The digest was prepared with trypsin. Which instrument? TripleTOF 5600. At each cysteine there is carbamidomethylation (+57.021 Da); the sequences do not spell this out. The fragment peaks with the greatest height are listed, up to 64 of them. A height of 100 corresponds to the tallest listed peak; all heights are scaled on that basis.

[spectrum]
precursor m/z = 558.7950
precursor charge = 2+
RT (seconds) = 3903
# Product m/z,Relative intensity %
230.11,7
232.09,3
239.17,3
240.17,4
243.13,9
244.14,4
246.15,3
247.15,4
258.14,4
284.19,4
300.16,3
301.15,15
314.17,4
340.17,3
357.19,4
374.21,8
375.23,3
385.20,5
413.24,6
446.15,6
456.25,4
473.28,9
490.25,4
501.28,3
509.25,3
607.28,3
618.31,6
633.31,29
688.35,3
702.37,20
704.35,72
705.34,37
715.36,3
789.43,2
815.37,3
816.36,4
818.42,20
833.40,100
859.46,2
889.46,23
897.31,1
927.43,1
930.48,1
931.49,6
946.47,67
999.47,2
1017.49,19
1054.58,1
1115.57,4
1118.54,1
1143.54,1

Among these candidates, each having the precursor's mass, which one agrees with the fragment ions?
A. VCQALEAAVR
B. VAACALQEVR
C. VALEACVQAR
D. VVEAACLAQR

C

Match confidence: 0.99
Peak annotations:
internal LE 243.13
y2 246.15
b3 284.19
internal ALE 314.17
y3-NH3 357.19
y3 374.21
b4 413.24
y4-NH3 456.25
y4 473.28
y9 2+ 509.25
y5 633.31
y6 704.35
y7-H2O 815.37
y7-NH3 816.36
y7 833.40
y8 946.47
y9 1017.49